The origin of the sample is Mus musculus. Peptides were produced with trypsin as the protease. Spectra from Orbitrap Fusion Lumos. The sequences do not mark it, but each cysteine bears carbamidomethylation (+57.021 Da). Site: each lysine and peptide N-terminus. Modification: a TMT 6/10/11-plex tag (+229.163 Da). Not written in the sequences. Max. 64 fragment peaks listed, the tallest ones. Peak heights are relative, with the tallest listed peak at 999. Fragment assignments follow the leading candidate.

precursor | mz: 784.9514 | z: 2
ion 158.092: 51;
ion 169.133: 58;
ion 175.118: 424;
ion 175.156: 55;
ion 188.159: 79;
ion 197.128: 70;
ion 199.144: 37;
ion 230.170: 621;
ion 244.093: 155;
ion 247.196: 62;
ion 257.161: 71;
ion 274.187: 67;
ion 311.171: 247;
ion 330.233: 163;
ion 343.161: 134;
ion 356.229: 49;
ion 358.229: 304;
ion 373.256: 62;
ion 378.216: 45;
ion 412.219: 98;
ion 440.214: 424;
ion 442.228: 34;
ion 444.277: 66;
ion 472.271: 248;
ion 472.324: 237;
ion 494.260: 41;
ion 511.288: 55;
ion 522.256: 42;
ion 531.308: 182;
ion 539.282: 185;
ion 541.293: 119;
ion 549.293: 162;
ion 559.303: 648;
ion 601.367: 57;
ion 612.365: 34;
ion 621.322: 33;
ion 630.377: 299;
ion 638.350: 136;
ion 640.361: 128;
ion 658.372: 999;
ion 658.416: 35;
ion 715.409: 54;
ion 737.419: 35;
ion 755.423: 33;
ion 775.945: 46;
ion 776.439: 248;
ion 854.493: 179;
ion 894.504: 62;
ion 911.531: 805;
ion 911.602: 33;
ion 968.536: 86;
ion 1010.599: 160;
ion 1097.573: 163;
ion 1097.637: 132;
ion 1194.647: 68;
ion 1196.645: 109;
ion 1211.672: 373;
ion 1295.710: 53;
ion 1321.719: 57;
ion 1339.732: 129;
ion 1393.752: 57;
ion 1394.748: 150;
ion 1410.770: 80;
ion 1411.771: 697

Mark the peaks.
658.372 = b4, 911.531 = y8, 559.303 = b3, 230.170 = cleaved tag, 175.118 = y1, 440.214 = int. PVNE, 1211.672 = y11, 358.229 = b1, 630.377 = a4, 472.271 = b2, 776.439 = parent-NH3²⁺, 311.171 = int. PVN, 472.324 = y4, 539.282 = int. PVNEV, 531.308 = a3, 854.493 = b6, 1097.573 = b8, 330.233 = a1, 1010.599 = y9, 244.093 = int. NE, 638.350 = int. PVNEVV, 343.161 = int. VNE, 1097.637 = y10, 640.361 = b4-H2O, 541.293 = b3-H2O, 1196.645 = b9, 968.536 = b7, 257.161 = y2-NH3, 197.128 = int. VP, 1194.647 = y11-NH3, 274.187 = y2, 444.277 = a2, 373.256 = y3, 894.504 = y8-NH3, 169.133 = int. VP-CO, 601.367 = y5, 715.409 = y6, 1295.710 = b10, 158.092 = y1-NH3, 356.229 = y3-NH3, 775.945 = parent-H2O²⁺, 199.144 = int. VV, 737.419 = b5-H2O, 442.228 = int. VNEV, 755.423 = b5

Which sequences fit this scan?
QNSVPVNEVVVR [99%]